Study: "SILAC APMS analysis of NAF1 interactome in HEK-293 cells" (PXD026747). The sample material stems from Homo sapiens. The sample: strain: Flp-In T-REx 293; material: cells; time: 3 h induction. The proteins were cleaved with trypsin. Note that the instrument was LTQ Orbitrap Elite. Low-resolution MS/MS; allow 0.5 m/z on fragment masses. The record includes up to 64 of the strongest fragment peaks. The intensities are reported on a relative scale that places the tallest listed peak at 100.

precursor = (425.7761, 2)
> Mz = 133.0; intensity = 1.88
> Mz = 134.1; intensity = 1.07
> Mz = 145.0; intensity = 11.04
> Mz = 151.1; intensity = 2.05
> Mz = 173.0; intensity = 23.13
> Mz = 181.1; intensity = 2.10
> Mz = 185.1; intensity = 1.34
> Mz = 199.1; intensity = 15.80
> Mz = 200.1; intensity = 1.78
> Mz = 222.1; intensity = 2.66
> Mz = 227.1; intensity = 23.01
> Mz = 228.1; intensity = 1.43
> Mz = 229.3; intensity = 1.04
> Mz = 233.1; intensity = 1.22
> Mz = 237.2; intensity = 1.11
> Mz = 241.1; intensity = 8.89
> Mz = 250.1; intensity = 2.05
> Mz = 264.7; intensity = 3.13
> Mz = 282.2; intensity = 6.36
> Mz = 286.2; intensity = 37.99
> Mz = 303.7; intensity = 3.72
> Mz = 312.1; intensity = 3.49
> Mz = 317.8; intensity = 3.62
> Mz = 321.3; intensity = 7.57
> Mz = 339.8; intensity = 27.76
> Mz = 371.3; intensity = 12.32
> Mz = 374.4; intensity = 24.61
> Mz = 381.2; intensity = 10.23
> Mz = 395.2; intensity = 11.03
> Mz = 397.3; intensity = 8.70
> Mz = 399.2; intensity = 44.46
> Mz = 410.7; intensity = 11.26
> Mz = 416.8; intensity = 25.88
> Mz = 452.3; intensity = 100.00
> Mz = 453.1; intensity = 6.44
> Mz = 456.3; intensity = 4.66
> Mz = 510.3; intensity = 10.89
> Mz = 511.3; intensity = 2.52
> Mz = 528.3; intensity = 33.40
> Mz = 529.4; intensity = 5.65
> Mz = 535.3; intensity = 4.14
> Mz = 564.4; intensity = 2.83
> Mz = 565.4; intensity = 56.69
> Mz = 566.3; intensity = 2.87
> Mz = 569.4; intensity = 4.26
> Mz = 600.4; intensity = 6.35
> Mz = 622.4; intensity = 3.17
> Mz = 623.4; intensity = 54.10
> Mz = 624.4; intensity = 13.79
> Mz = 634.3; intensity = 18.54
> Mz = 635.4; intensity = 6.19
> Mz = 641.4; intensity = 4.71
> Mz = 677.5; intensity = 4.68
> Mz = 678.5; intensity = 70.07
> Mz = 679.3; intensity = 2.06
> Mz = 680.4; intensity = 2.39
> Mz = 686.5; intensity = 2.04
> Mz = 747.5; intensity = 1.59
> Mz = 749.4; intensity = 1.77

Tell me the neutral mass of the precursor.
It comes to 849.538 Da, via (m/z − 1.00728) × 2.

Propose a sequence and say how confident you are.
{"TALLGLTR[+6.0201]": "firm"}

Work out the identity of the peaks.
a2 = 145.0 | b2 = 173.0 | y1 = 181.1 | y4^2 = 227.1 | y2 = 282.2 | b3 = 286.2 | y6^2 = 339.8 | a4 = 371.3 | b4-18 = 381.2 | y3 = 395.2 | b4 = 399.2 | parent-18^2 = 416.8 | y4 = 452.3 | y4+i = 453.1 | b5 = 456.3 | y5 = 565.4 | y5+i = 566.3 | b6 = 569.4 | y6 = 678.5 | y6+i = 679.3

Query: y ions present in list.
y1, y2, y3, y4, y5 and y6.

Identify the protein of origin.
Dehydrogenase/reductase SDR family member 2, mitochondrial (DHRS2, Q13268), residues 190 to 197.

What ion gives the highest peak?
mz=452.3; ion=y4; description=the last 4 residues (GLTR), charge 1+

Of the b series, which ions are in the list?
b2, b3, b4, b5 and b6.